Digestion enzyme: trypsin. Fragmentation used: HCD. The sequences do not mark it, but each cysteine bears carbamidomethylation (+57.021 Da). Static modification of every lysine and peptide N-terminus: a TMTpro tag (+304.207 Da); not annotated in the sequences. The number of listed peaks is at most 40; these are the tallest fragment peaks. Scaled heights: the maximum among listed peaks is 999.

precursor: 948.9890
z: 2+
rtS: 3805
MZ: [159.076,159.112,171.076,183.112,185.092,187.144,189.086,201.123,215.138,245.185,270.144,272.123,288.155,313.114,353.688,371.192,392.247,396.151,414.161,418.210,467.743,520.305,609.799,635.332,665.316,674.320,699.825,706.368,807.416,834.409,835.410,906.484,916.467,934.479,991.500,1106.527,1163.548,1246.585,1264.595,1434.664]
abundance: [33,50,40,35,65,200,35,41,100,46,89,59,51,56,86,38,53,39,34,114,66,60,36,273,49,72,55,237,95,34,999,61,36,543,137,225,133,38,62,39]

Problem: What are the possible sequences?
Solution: SQDAEVGDGTTSVTLL, secure, 99%

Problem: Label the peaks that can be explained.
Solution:
245.185	y2
906.484	y9
392.247	b1
520.305	b2
635.332	b3
706.368	b4
835.410	b5
934.479	b6
991.500	b7
1106.527	b8
1163.548	b9
1264.595	b10
916.467	b6-H2O
1246.585	b10-H2O
1434.664	b12-H2O
807.416	a5
159.076	int(GT)
171.076	int(TS-H2O)
183.112	int(VT-H2O)
187.144	int(TL-CO)
189.086	int(TS)
201.123	int(VT)
215.138	int(TL)
270.144	int(TSV-H2O)
272.123	int(VGD)
288.155	int(TSV)

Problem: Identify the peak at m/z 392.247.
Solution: That peak, m/z 392.247, is b1: the first residue (S), charge 1+.

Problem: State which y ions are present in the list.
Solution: y2 and y9.

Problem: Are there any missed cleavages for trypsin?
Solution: No missed sites.

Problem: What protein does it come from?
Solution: T-complex protein 1 subunit eta (CCT7, Q99832), residues 85 to 100.